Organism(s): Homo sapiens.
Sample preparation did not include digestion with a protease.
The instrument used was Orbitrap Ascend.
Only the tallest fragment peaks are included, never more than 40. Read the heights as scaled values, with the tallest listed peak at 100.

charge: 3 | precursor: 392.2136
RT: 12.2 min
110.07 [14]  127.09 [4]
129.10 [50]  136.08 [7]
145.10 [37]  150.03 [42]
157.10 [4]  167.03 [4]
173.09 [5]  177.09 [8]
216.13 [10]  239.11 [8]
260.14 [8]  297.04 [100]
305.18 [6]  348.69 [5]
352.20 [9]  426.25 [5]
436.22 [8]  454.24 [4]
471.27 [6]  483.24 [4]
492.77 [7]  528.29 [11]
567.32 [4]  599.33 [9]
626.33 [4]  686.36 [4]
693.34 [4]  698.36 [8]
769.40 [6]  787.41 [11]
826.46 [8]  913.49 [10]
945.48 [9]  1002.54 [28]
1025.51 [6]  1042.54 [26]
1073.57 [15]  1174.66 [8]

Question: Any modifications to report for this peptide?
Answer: None to report.

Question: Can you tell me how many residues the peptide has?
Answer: 11 amino acid residues.

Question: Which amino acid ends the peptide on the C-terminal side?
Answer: That is alanine (A).

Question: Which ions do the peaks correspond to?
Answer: y2 +SA at 177.09 | y3 +K at 305.18 | y4 +M at 436.22 | y6 +HI at 686.36 | y7 +T at 787.41 | y9 +SK at 1002.54 | y10 +A at 1073.57 | b2 +TA at 173.09 | b6 at 626.33 | y7-H2O at 769.40 | y9-H2O²⁺ at 492.77 | y10-H2O²⁺ at 528.29 | a2 at 145.10 | int. THI at 352.20 | int. SKTH at 454.24 | int. THIM at 483.24 | imm. H at 110.07

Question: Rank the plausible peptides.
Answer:
#1 TASKTHIMKSA: 99%

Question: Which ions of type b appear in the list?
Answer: b2 and b6.

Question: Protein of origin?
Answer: TIP41-like protein (TIPRL, O75663), residues 21 to 31.

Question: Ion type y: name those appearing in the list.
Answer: y2, y3, y4, y6, y7, y9 and y10.